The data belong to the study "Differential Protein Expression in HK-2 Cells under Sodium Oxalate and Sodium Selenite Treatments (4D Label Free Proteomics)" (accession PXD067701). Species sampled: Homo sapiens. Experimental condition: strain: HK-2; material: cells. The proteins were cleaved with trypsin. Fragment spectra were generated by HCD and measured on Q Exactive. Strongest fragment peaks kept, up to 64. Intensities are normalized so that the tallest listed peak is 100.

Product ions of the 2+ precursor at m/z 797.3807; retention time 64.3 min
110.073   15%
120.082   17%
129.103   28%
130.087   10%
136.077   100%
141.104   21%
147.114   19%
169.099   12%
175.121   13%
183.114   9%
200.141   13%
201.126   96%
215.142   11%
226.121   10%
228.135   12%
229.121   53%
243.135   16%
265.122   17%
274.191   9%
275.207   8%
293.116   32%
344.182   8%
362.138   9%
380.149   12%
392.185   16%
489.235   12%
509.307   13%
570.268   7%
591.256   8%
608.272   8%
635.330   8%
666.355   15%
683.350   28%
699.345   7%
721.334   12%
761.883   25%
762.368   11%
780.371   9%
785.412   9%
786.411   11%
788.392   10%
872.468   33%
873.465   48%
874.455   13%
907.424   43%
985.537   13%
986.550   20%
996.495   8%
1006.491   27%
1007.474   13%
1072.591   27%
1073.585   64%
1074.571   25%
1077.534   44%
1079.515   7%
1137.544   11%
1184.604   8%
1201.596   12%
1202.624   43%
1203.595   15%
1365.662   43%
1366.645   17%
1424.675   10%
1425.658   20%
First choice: SSDGGIAVWNMDVSR, probability 85%
Mods: none | Molecular formula: C66H104N20O24S | Theoretical neutral mass: 1592.7253 Da | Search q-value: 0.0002 | From protein: WD repeat and FYVE domain-containing protein 1 (WDFY1, Q8IWB7) | Protein positions: 261-275 | Species: Homo sapiens | Termini: one end was not made by the enzyme | Order not fixed by the main ion series: S1-I6, N10-S14
What each peak is:
y1: 175.121
b7-H2O: 570.268
y6: 721.334
y7: 907.424
y8: 1006.491
y9: 1077.534